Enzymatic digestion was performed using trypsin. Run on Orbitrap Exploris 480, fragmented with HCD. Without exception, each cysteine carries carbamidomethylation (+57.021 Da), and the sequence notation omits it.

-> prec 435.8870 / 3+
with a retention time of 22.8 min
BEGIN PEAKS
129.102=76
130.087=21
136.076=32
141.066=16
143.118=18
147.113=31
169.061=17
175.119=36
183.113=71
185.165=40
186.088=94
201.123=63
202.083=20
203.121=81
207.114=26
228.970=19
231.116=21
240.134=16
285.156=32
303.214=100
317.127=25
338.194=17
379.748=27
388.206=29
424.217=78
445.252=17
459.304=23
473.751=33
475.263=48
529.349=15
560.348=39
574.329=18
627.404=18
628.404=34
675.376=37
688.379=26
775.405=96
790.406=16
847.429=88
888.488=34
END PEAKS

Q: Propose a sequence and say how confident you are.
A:
* EVMVGDDTGRVK (prob. 99%)

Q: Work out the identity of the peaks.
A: 129.102: y1-18, 130.087: y1-17, 147.113: y1, 201.123: a2, 338.194: y6^2, 424.217: y8^2, 459.304: y4, 473.751: y9^2, 560.348: y5, 675.376: y6, 790.406: y7, 847.429: y8

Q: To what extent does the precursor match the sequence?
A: Error in ppm: -0.2 (calculated m/z 435.8871).

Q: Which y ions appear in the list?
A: y1, y4, y5, y6, y7, y8 and y9.

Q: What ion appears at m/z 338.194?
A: Identity of m/z 338.194: y6^2 - the last 6 residues (DTGRVK), charge 2+.

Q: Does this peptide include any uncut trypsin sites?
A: 1: after R10.